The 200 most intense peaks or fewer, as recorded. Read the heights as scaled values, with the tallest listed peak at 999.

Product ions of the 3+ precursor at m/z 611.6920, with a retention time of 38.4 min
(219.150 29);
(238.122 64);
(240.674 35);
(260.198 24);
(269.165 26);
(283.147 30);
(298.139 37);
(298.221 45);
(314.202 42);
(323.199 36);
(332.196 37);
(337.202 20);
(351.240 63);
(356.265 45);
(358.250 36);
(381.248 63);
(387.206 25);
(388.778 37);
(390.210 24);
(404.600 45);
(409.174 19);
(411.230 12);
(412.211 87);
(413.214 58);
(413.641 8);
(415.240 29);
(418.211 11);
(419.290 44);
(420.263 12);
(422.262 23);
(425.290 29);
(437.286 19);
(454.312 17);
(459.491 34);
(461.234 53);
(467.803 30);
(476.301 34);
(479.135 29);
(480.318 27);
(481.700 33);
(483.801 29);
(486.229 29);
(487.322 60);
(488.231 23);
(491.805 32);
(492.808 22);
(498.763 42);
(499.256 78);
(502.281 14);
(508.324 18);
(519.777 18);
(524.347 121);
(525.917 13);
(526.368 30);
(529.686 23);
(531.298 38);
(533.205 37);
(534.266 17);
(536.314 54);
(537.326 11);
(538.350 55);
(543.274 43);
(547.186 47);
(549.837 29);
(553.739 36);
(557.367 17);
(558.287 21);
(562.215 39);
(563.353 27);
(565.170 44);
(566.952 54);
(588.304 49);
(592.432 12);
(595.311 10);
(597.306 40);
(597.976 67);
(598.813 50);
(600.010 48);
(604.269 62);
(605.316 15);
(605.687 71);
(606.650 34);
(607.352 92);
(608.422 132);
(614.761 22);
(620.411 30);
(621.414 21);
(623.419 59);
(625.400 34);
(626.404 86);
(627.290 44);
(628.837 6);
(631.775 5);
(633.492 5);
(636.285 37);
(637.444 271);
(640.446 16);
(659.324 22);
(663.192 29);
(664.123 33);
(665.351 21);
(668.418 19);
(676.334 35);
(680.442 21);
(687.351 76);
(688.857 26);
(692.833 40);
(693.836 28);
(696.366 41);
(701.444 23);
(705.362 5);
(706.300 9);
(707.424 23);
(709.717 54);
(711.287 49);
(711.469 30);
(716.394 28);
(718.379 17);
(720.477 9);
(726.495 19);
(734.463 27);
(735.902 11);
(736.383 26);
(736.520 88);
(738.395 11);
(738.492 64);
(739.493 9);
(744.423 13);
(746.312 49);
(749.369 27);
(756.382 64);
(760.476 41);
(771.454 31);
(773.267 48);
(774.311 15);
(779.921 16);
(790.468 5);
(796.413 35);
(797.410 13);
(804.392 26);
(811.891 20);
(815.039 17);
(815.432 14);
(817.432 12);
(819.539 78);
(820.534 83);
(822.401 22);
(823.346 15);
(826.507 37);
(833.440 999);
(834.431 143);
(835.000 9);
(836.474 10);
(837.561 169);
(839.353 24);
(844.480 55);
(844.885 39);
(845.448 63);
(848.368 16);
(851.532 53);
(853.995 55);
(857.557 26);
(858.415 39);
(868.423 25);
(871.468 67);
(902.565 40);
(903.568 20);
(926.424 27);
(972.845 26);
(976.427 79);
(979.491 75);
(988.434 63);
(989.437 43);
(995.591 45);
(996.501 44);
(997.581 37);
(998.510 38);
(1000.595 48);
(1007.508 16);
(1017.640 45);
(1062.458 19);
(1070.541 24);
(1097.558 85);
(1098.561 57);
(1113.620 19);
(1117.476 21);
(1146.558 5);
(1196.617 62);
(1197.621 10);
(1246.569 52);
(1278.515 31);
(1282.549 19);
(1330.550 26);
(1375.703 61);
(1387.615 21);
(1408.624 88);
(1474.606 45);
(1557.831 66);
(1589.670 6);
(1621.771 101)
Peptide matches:
1. KKPAVIVTYPEALFEK	0.90
Formula: C88H141N19O23 | Precursor mass error: +5.1 ppm | Matched intensity: 33% | Cleavages seen: 9 of 15 | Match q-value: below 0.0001 | Protein: Transcription-repair-coupling factor (mfd, A5FKM8) | Protein positions: 117-132 | Taxon: Flavobacterium johnsoniae | Observed mass: 1832.054 Da
Identified fragments: 298.139 = internal PEA | 332.196 = internal ALF | 419.290 = b8²⁺ | 425.290 = b4 | 480.318 = internal PAVIV | 491.805 = b9-H2O²⁺ | 498.763 = y8²⁺ | 524.347 = b5 | 536.314 = y4 | 598.813 = y10²⁺ | 605.687 = precursor-H2O³⁺ | 607.352 = y5 | 620.411 = b6-NH3 | 621.414 = b6-NH3 M+1 | 637.444 = b6 | 696.366 = y12-NH3²⁺ | 718.379 = y6-H2O | 736.383 = y6 | 736.520 = b7 | 779.921 = y14-H2O²⁺ | 815.432 = y7-H2O | 819.539 = b8-H2O | 820.534 = b8-NH3 | 833.440 = y7 | 837.561 = b8 | 844.480 = y15-NH3²⁺ | 979.491 = y8-NH3 | 996.501 = y8 | 1097.558 = y9 | 1098.561 = y9 M+1 | 1196.617 = y10 | 1197.621 = y10 M+1

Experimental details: Biological source: Flavobacterium johnsoniae. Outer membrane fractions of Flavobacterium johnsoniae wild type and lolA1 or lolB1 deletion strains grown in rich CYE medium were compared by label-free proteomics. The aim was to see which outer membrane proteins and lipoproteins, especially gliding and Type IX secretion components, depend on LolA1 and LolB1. Proteins were digested with trypsin. Acquired on timsTOF Pro.